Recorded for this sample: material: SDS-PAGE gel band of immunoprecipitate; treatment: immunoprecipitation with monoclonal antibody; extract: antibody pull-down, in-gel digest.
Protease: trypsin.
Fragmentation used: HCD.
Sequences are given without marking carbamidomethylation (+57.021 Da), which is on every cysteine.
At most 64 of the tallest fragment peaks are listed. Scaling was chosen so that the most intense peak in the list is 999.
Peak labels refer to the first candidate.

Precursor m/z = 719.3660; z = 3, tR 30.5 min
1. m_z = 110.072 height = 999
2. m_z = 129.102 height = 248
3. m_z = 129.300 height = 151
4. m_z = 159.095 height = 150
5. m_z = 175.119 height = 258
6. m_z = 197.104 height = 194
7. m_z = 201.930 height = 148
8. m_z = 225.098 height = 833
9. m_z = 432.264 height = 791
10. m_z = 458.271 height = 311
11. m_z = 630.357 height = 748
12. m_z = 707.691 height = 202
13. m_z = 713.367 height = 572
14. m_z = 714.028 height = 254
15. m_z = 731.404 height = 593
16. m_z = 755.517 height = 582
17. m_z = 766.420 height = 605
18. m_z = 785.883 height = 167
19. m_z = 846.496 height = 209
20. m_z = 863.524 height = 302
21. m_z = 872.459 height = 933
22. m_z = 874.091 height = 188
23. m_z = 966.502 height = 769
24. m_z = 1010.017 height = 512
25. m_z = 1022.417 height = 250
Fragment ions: y1 (175.119), y7 (863.524), y7^2+ (432.264), y13^2+ (766.420), y15^2+ (872.459), y17^2+ (966.502), y18^2+ (1010.017), b2 (225.098), y7-NH3 (846.496), a2 (197.104), p-H2O^3+ (713.367), Imm-H (110.072)
Best hit: HSSTPDHTSTLEPPRLPQR
Est. probability: 0.90
Mods: none | Chemical formula: C91H146N30O31 | Precursor mass error: -0.4 ppm | Source protein: WD repeat and coiled-coil-containing protein (WDCP, Q9H6R7) | Residues: 527-545 | Taxon: Homo sapiens | Precursor neutral mass: 2155.076 Da | Order not fixed by the main ion series: S3-T4, P5-D6, H7-E12, P13-Q18